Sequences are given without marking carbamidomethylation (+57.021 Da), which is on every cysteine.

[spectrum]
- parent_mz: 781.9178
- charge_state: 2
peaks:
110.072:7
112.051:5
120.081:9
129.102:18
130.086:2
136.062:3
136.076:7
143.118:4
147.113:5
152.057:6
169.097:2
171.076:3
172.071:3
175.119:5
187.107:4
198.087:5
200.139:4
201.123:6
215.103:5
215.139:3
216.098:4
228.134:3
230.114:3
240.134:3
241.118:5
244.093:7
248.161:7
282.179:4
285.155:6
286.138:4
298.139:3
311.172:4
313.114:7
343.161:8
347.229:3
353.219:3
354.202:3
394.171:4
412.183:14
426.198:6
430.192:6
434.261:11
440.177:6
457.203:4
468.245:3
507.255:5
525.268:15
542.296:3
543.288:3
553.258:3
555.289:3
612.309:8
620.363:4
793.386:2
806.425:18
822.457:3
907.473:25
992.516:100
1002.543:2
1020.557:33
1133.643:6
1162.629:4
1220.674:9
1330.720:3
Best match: VDQSILTGESVSVTK
Confidence: near certain
Molecular formula: C66H115N17O26 | Monoisotopic mass: 1561.8199 Da | Taxon: Mus musculus | Measured neutral mass: 1561.821 Da | Residues the ladder does not order: V1-D2, G8-E9, S10-V11
Ions assigned:
y_1-H2O	129.102
y_1-NH3	130.086
y_1	147.113
a_2	187.107
b_2	215.103
y_2	248.161
b_3	343.161
y_3	347.229
b_4-H2O	412.183
b_4	430.192
y_4	434.261
b_5-H2O	525.268
y_6	620.363
y_8	806.425
y_9	907.473
y_10-H2O	1002.543
y_10	1020.557
y_11	1133.643
y_12	1220.674
y_13-H2O	1330.720

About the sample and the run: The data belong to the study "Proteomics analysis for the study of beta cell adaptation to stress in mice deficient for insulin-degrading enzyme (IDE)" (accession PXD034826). Sampled organism(s): Mus musculus. The sample: strain: NOD; material: pancreatic islets. The proteins underwent trypsin digestion. Acquisition was done on timsTOF. The software merged each recognised isotope cluster into one peak at charge 1.